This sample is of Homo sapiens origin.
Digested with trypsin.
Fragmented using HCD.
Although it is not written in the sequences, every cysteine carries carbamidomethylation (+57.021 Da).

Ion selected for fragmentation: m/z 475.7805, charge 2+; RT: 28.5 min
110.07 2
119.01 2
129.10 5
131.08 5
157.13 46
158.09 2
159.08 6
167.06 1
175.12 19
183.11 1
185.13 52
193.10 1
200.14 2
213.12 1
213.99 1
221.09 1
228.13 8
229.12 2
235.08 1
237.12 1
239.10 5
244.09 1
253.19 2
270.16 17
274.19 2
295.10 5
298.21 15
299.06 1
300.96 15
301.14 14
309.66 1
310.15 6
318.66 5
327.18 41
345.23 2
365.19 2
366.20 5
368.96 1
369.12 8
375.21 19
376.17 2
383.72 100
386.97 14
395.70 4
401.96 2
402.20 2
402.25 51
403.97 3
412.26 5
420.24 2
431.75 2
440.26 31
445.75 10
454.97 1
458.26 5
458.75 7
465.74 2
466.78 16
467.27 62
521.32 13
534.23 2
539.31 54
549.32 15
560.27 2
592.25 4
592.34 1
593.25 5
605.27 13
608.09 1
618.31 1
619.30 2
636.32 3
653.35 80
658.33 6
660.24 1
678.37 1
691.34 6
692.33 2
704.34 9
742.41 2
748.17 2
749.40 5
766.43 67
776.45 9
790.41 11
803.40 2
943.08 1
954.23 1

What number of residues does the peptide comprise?
9 residues long.

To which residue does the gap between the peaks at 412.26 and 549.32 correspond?
Gap of 137.06 observed, consistent with residue mass 137.06 for histidine (H).

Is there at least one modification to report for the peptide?
No, there is none to report.

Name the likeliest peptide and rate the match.
ALLNHGAVR
Certainty: 99%

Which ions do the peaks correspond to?
110.07 -> imm. H; 157.13 -> a2; 158.09 -> y1-NH3; 175.12 -> y1; 185.13 -> b2; 200.14 -> int. LN-CO; 228.13 -> int. LN; 270.16 -> y5++; 274.19 -> y2; 298.21 -> b3; 318.66 -> y6-NH3++; 327.18 -> y6++; 345.23 -> y3; 365.19 -> int. LNH; 375.21 -> y7-NH3++; 383.72 -> y7++; 402.25 -> y4; 412.26 -> b4; 431.75 -> y8-NH3++; 440.26 -> y8++; 466.78 -> precursor-H2O++; 467.27 -> precursor-NH3++; 521.32 -> a5; 539.31 -> y5; 549.32 -> b5; 636.32 -> y6-NH3; 653.35 -> y6; 749.40 -> y7-NH3; 766.43 -> y7; 776.45 -> b8

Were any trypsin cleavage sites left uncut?
Count: 0.

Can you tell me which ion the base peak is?
The peak at m/z 383.72 is the ion y7++, which here means the last 7 residues (LNHGAVR), charge 2+.

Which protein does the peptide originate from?
Ankyrin repeat and SOCS box protein 10 (ASB10, Q8WXI3), residues 352 to 360.

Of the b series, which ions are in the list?
b2, b3, b4, b5 and b8.